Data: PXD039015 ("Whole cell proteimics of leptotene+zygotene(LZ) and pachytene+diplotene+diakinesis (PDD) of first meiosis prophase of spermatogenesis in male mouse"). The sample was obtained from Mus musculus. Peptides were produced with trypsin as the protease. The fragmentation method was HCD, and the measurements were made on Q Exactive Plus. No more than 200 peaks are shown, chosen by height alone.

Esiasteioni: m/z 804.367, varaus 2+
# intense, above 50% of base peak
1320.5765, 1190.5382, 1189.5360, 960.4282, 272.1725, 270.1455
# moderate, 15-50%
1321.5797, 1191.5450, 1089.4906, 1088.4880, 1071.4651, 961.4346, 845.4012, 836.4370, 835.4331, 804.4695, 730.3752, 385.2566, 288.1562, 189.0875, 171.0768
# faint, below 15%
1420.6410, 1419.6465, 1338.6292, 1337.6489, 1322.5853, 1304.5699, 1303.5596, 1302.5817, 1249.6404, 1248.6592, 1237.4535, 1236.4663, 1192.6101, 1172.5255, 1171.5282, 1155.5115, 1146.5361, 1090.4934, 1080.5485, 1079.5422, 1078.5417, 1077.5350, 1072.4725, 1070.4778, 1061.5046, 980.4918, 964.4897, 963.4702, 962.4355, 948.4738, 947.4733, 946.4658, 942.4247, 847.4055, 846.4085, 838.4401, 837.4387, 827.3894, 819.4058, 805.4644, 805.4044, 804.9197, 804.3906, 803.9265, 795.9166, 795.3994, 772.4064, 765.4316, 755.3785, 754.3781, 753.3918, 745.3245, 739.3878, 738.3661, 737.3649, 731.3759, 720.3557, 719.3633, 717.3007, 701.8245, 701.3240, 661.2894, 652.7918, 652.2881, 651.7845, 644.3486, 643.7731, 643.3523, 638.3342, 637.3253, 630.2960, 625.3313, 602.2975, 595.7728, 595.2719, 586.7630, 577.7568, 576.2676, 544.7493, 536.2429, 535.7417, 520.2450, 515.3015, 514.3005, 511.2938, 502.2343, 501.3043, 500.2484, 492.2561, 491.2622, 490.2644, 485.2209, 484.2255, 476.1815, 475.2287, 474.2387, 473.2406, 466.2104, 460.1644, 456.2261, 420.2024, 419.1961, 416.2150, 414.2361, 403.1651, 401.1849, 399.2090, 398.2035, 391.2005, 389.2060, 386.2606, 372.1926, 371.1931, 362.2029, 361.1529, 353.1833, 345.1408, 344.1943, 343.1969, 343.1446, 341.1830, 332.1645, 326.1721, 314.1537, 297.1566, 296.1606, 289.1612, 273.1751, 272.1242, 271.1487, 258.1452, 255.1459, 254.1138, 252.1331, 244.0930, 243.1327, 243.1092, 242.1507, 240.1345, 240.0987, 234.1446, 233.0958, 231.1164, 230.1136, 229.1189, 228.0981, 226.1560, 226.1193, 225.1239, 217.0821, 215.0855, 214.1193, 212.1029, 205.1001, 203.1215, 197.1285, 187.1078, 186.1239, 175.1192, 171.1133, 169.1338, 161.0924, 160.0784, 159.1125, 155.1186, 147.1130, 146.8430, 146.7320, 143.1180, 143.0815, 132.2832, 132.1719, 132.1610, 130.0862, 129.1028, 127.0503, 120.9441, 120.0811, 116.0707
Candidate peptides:
1. TSVMTQDDSEELPR 0.99
Modifications: none; Molecular formula: C64H106N18O28S; Intensity explained: 69%; Backbone bonds with an ion: 11 of 13; Protein: Nuclear pore complex protein Nup107 (Nup107, Q8BH74); Location: 468-481; Observed mass: 1606.719 Da; Order taken from the database: T1-S2, S9-E10
Peak identities: int. SV-CO 159.11, a2 161.09, b2-H2O 171.08, y1 175.12, int. SV 187.11, b2 189.09, int. VM-CO 203.12, int. MT-CO 205.10, int. TQ-H2O 212.10, int. MT-H2O 215.09, int. SE 217.08, int. EL-H2O 225.12, int. TQ 230.11, int. VM 231.12, int. MT 233.10, int. EL 243.13, int. QD 244.09, y2-NH3 255.15, b3-H2O 270.15, b3-H2O 13C 271.15, y2 272.17, y2 13C 273.18, b3 288.16, b3 13C 289.16, int. VMT-H2O 314.15, int. VMT 332.16, int. MTQ-H2O 343.14, int. TQD 345.14, int. MTQ 361.15, y3 385.26, y3 13C 386.26, a4 391.20, b4-H2O 401.18, b4 419.20, b4 13C 420.20, int. MTQD 476.18, b5-H2O 502.23, y4 514.30, y4 13C 515.30, b5 520.25, y9-H2O²⁺ 535.74, y9²⁺ 544.75, y10-NH3²⁺ 586.76, y10²⁺ 595.27, y10²⁺ 13C 595.77, y5-H2O 625.33, b6-H2O 630.30, y11-H2O²⁺ 651.78, y11-H2O²⁺ 13C 652.29, y11-H2O²⁺ 13C2 652.79, y12-H2O²⁺ 701.32, y12-H2O²⁺ 13C 701.82, y6 730.38, y6 13C 731.38, b7-H2O 745.32, y7-H2O 827.39, y7 845.40, y7 13C 846.41, y7 13C2 847.41, y8-H2O 942.42, y8 960.43, y8 13C 961.43, y8 13C2 962.44, y9-H2O 1070.48, y9-NH3 1071.47, y9-NH3 13C 1072.47, y9 1088.49, y9 13C 1089.49, y9 13C2 1090.49, y10-H2O 1171.53, y10-H2O 13C 1172.53, y10 1189.54, y10 13C 1190.54, y10 13C2 1191.55, y11-NH3 1303.56, y11-NH3 13C 1304.57, y11 1320.58, y11 13C 1321.58, y11 13C2 1322.59, y12 1419.65, y12 13C 1420.64